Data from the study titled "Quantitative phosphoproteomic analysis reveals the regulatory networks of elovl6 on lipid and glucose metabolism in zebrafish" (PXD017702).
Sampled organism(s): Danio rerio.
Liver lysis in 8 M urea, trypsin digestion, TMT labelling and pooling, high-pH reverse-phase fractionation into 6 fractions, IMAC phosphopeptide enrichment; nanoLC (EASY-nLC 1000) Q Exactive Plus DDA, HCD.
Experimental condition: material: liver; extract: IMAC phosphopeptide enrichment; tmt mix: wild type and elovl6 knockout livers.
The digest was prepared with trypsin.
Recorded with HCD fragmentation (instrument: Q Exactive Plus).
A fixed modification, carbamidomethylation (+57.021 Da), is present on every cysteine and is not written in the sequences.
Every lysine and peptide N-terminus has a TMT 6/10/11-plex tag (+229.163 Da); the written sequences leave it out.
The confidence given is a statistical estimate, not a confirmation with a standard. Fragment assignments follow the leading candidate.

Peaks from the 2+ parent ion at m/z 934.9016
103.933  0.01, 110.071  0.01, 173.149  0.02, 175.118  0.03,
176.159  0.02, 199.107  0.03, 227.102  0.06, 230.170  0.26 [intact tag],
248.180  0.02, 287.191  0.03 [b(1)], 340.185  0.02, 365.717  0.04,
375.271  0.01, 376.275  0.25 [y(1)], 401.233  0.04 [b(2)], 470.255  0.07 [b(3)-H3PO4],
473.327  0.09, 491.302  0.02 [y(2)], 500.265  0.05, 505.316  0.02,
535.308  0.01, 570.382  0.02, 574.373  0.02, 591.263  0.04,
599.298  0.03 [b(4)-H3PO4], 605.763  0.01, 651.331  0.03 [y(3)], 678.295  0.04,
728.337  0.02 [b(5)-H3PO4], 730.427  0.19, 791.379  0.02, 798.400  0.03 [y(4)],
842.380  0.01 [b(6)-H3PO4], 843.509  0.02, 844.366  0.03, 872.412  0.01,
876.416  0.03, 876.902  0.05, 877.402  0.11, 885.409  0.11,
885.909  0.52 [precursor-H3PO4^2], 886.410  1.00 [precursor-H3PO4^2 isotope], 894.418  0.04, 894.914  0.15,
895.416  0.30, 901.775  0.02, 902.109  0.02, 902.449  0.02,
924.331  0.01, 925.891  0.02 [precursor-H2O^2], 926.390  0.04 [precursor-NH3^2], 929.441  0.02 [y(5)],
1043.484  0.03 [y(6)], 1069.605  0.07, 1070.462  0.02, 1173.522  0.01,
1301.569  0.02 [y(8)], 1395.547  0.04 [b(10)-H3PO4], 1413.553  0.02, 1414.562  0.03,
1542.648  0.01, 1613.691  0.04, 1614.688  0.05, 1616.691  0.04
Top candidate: GNS[+79.9663]EENMFCDK (99%)
Modified residues: phosphorylation on S3
Formula: C68[13C]8H120N17[15N]2O29PS2
Calculated mass: 1867.7887 Da
Precursor mass error: -0.1 ppm
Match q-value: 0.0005
Organism: Danio rerio
Precursor neutral mass: 1867.789 Da